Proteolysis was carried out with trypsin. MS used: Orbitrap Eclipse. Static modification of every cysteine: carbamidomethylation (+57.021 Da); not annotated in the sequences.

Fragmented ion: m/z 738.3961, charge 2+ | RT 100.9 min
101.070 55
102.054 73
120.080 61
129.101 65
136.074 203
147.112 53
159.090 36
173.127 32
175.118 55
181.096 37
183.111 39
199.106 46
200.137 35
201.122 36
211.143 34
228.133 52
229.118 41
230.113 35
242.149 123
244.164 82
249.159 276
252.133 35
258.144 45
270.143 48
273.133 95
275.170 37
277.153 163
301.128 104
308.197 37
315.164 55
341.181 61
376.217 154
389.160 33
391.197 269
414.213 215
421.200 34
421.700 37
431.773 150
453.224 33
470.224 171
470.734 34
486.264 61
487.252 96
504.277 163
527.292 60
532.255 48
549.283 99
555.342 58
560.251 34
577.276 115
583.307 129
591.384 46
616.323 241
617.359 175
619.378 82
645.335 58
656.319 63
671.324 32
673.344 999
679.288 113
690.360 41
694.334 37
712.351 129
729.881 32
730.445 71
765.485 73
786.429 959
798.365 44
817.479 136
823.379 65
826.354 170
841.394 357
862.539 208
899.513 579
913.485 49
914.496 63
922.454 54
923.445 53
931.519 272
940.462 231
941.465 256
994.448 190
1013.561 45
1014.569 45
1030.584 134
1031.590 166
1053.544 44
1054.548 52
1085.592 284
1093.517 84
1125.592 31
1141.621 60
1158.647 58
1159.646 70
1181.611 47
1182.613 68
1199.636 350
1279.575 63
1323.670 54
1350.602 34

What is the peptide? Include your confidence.
YINWLLGPLCAR (0.99)

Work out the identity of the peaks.
  175.118 y1
  616.323 y5
  673.344 y6
  786.429 y7
  899.513 y8
  1085.592 y9
  1199.636 y10
  277.153 b2
  391.197 b3
  577.276 b4
  690.360 b5
  389.160 y3-NH3
  656.319 y6-NH3
  1182.613 y10-NH3
  560.251 b4-NH3
  249.159 a2
  549.283 a4
  729.881 precursor-NH3 2+
  200.137 int IN-CO
  211.143 int PL
  228.133 int IN
  273.133 int NW-CO
  301.128 int NW
  414.213 int INW
  136.074 imm. Y
  159.090 imm. W

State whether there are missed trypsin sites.
The peptide contains none.